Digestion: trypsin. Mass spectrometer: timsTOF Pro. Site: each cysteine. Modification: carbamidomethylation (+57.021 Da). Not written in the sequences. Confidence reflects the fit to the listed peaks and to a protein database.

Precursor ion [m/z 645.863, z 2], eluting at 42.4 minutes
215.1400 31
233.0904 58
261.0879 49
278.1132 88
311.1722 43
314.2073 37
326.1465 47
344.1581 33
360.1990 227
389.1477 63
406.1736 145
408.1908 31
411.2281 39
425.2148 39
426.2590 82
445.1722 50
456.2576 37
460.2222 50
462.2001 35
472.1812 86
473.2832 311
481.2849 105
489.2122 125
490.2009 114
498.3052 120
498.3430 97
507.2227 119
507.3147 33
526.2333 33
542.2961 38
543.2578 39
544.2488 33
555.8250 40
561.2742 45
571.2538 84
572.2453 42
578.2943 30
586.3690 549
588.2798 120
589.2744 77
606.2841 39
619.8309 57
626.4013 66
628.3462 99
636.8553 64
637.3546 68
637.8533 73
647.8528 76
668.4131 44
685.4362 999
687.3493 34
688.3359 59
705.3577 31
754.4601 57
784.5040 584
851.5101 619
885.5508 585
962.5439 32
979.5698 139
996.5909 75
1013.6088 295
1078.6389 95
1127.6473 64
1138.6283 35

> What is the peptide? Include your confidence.
YNQTVVLLGQR (prob. 99%)

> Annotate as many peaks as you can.
360.1990 y3; 473.2832 y4; 586.3690 y5; 685.4362 y6; 784.5040 y7; 885.5508 y8; 1013.6088 y9; 507.3147 y9++; 1127.6473 y10; 278.1132 b2; 406.1736 b3; 507.2227 b4; 606.2841 b5; 705.3577 b6; 456.2576 y4-NH3; 668.4131 y6-NH3; 996.5909 y9-NH3; 498.3052 y9-H2O++; 261.0879 b2-NH3; 389.1477 b3-NH3; 489.2122 b4-H2O; 588.2798 b5-H2O; 687.3493 b6-H2O; 688.3359 b6-NH3; 578.2943 a5; 636.8553 prec-H2O++; 637.3546 prec-NH3++; 326.1465 int. NQT-H2O; 344.1581 int. NQT; 637.8533 prec-NH3++ iso1

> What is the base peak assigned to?
The ion y6 gives the peak at m/z 685.4362; it corresponds to the last 6 residues (VLLGQR), charge 1+.

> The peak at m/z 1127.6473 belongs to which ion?
m/z: 1127.6473 | Ion: y10 | Description: the last 10 residues (NQTVVLLGQR), charge 1+

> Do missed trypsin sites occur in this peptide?
Zero missed sites.

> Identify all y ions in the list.
y3, y4, y5, y6, y7, y8, y9 and y10.